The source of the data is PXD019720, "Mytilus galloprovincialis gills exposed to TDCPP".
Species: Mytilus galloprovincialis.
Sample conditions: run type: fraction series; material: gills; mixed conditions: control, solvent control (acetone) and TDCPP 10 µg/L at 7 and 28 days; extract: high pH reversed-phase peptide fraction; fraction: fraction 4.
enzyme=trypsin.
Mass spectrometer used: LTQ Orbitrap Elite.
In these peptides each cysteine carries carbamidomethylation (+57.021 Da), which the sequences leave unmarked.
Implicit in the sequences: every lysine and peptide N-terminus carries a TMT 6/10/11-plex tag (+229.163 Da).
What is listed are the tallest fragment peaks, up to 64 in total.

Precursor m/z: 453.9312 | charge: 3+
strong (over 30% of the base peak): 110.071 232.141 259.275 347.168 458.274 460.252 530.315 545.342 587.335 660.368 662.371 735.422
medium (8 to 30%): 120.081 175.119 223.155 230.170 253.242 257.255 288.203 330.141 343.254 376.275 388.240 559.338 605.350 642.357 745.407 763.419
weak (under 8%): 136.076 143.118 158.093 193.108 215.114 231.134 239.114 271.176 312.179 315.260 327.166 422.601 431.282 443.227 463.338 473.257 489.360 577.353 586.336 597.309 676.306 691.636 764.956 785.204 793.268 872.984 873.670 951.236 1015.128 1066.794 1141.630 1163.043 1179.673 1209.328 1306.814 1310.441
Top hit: SAAAGIDGSIIR (prob. 0.99)
PTMs: only the fixed ones; Molecular formula: C55[13C]4H103N16[15N]O19; Mass error: -0.2 ppm; Bond coverage: 7 of 11; Protein match: Uncharacterized protein (MGAL_10B001404, A0A8B6CWY0); Taxon: Mytilus galloprovincialis; Measured neutral mass: 1358.772 Da; Order taken from the database: S1-A2, G8-I10
Assignments: y1-NH3 (158.093), y1 (175.119), intact tag (230.170), y2-NH3 (271.176), y2 (288.203), b2 (388.240), a3 (431.282), b4 (530.315), y5 (545.342), a5 (559.338), b5 (587.335), y6-H2O (642.357), y6 (660.368)